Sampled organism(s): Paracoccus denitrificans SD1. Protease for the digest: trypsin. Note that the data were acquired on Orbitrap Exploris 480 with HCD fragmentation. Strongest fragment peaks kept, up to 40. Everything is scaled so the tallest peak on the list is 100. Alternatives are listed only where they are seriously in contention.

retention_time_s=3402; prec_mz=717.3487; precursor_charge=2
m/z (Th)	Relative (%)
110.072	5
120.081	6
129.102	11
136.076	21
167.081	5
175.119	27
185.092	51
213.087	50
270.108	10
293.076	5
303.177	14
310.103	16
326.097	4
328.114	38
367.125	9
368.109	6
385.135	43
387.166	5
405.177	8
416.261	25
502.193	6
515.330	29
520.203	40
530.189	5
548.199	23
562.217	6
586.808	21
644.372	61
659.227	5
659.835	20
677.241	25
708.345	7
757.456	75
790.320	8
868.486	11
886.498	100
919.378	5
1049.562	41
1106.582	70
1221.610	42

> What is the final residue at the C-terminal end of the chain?
Arginine (R).

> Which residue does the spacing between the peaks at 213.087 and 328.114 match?
It works out to 115.027, which fits aspartate (D) (residue mass 115.027).

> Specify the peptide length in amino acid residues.
Residue count: 12.

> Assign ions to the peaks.
886.50 = y7, 757.46 = y6, 1106.58 = y9, 644.37 = y5, 185.09 = a2, 213.09 = b2, 385.14 = b4, 1221.61 = y10, 1049.56 = y8, 520.20 = a5, 328.11 = b3, 515.33 = y4, 175.12 = y1, 677.24 = b6, 416.26 = y3, 548.20 = b5, 136.08 = immonium Y, 659.84 = y11²⁺, 310.10 = b3-H2O, 303.18 = y2, 868.49 = y7-H2O, 270.11 = PDG internal, 367.13 = b4-H2O, 790.32 = b7, 708.35 = p-H2O²⁺, 562.22 = PDGYE internal, 659.23 = b6-H2O, 530.19 = b5-H2O

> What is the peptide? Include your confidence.
DPDGYEIEVLQR
Estimated confidence: 0.99
Other possibilities: nothing close